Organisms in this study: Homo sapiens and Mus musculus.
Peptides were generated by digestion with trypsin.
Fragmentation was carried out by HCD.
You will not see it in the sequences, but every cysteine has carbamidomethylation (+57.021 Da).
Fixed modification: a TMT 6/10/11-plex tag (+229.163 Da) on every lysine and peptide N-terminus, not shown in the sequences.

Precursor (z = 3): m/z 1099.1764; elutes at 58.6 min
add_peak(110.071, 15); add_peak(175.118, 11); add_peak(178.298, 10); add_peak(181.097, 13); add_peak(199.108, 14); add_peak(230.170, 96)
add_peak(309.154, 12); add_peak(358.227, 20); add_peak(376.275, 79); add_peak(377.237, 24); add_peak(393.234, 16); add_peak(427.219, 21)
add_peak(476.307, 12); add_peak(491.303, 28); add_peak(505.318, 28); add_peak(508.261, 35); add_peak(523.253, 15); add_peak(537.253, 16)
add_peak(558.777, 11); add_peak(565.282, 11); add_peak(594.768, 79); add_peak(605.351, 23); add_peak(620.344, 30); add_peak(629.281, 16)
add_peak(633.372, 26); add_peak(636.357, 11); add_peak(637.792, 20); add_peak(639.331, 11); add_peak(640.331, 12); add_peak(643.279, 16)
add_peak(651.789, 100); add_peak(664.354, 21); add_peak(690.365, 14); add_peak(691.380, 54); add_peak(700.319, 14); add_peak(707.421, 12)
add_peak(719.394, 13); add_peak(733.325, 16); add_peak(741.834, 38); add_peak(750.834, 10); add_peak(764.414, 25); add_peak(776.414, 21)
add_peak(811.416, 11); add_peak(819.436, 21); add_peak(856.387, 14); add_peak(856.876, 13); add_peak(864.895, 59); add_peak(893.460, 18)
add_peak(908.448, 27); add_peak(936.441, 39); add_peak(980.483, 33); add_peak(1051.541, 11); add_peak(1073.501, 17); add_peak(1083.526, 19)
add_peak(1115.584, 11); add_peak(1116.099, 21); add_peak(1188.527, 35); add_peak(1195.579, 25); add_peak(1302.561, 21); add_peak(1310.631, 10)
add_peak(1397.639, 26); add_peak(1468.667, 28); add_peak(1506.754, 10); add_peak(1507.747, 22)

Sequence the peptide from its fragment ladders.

The precursor is at m/z 1099.1764, its charge is 3+, and its neutral mass is 3294.507 Da.

The y series is read from the C-terminus and starts from water plus a proton (19.018):
y1 376.275: +357.257 = K(+229.16)
y2 505.318: +129.043 = E
y3 633.372: +128.054 = Q
y4 764.414: +131.042 = M
y5 893.460: +129.046 = E
y6 980.483: +87.023 = S
y8 1195.579: +215.096 = a gap that could be N + T, or Q + S
y10 1397.639: +202.060 = a gap that could be A + M, or D + S
y11 1468.667: +71.028 = A
Subtract the last y ion from the whole peptide (MH+): 1826.85 = a gap, left open

Reading the b ions from the N-terminus, with a proton (1.007) as the start:
b1 377.237: +376.230 = F with the terminal +229.16
b2 476.307: +99.070 = V
b3 605.351: +129.044 = E
b4 719.394: +114.043 = N
b5 776.414: +57.020 = G
b6 936.441: +160.027 = C(+57.02)
b7 1073.501: +137.060 = H
b8 1188.527: +115.026 = D
b9 1302.561: +114.034 = N

Given the precursor mass, the b ion at 1302.561 and the y ion at 1468.667 break bonds that are 525.29 apart: a gap, left open

These singly charged ions give only part of the sequence: FVENGCHDN<525.29>A<202.060><215.096>SEMQEK.

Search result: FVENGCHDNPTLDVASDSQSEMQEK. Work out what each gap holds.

PTLDV accounts for the 525.29 gap (calc. 525.280).
SD accounts for the 202.060 gap (calc. 202.059).
SQ accounts for the 215.096 gap (calc. 215.091).
Calculated mass 3294.517 Da; observed 3294.507 Da.

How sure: secure, 99%
Labelled peaks: {"y1": 376.275, "y2": 505.318, "y3": 633.372, "y4": 764.414, "y5": 893.460, "y6": 980.483, "y8": 1195.579, "y10": 1397.639, "y11": 1468.667, "b1": 377.237, "b2": 476.307, "b3": 605.351, "b4": 719.394, "b5": 776.414, "b6": 936.441, "b7": 1073.501, "b7^2+": 537.253, "b8": 1188.527, "b8^2+": 594.768, "b9": 1302.561, "b9^2+": 651.789, "b10^2+": 700.319, "b11^2+": 750.834, "b13^2+": 864.895, "b9-17^2+": 643.279, "b11-18^2+": 741.834, "b13-17^2+": 856.387, "a6": 908.448, "int(PT-18)": 181.097, "int(PT)": 199.108, "int(PTLD)": 427.219, "imm(H)": 110.071, "intact tag": 230.170}